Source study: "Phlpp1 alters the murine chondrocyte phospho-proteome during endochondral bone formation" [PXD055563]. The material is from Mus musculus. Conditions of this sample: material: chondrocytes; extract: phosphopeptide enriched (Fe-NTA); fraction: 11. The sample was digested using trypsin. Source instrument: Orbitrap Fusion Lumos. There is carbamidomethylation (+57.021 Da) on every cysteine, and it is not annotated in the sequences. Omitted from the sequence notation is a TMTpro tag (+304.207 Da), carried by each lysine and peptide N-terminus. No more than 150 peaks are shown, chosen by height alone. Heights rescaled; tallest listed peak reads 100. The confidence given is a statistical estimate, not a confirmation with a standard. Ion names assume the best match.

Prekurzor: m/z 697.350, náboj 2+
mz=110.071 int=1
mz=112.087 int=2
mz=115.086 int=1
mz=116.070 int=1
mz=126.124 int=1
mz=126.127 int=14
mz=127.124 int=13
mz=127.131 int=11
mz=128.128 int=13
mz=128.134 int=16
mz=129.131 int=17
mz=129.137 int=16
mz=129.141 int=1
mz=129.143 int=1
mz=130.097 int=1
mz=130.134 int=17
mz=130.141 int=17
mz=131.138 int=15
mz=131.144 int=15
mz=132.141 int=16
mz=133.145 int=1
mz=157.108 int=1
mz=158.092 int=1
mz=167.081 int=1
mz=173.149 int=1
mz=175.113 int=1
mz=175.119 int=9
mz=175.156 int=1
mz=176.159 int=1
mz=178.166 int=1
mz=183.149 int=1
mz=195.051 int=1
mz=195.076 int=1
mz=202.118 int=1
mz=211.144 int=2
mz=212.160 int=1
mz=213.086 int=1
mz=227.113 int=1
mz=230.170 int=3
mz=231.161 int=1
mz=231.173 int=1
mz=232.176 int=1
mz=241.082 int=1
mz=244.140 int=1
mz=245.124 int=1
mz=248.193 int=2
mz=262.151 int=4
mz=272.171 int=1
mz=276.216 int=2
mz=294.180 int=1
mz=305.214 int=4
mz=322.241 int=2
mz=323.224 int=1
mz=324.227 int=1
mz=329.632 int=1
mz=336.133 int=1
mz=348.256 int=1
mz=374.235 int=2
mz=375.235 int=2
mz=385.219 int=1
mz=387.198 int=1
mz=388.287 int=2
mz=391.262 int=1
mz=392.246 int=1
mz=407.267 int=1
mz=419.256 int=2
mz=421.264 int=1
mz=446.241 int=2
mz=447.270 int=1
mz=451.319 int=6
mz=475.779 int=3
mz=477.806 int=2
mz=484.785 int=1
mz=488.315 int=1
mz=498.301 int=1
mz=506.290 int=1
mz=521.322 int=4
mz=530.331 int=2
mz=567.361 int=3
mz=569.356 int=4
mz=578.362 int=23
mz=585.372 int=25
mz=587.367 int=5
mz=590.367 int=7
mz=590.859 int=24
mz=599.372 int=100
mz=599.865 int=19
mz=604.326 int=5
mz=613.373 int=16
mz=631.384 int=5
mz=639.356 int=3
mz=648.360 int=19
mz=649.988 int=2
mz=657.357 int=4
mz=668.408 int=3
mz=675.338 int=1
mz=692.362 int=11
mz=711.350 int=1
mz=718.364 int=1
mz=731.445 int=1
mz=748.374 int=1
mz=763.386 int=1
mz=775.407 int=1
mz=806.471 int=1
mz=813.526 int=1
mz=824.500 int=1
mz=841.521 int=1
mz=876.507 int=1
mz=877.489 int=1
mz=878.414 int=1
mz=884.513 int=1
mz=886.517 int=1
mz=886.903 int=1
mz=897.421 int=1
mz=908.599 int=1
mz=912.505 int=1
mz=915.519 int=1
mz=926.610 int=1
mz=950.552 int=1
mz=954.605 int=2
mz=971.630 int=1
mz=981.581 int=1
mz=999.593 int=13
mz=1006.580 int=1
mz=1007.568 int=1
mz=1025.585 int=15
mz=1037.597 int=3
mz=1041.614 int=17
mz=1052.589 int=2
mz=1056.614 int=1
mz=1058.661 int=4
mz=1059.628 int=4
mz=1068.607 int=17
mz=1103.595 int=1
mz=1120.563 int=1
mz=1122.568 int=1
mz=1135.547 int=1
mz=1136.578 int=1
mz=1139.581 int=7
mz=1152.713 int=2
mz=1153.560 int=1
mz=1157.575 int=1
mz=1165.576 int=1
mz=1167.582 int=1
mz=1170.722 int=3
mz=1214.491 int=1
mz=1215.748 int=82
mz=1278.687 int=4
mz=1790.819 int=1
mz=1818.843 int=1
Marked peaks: 175.119 y1 +R | 262.151 y2 +S | 375.235 y3 +I | 488.315 y4 +L | 585.372 y5 +P | 157.108 y1-18 | 158.092 y1-17 | 244.140 y2-18 | 245.124 y2-17 | 567.361 y5-18 | 668.408 y6-98 | 748.374 y6-18 | 530.331 b2-98 | 711.350 b3-98 | 648.360 precursor-98^2+ | 112.087 Imm-R-17 | 305.214 tag ion | 126.124 reporter | 126.127 reporter | 127.124 reporter | 127.131 reporter | 128.128 reporter | 128.134 reporter | 129.131 reporter | 129.137 reporter | 129.141 reporter | 129.143 reporter | 130.134 reporter | 130.141 reporter | 131.138 reporter | 131.144 reporter | 132.141 reporter | 133.145 reporter
Possible peptides:
- S[+79.9663]RT[+79.9663]PLISR, doubtful, 35%
- SRT[+79.9663]PLIS[+79.9663]R, doubtful, 30%
- S[+79.9663]RTPLIS[+79.9663]R, doubtful, 30%
From protein: Serine/arginine repetitive matrix protein 2 (Srrm2, Q8BTI8); Taxon: Mus musculus; Measured neutral mass: 1392.685 Da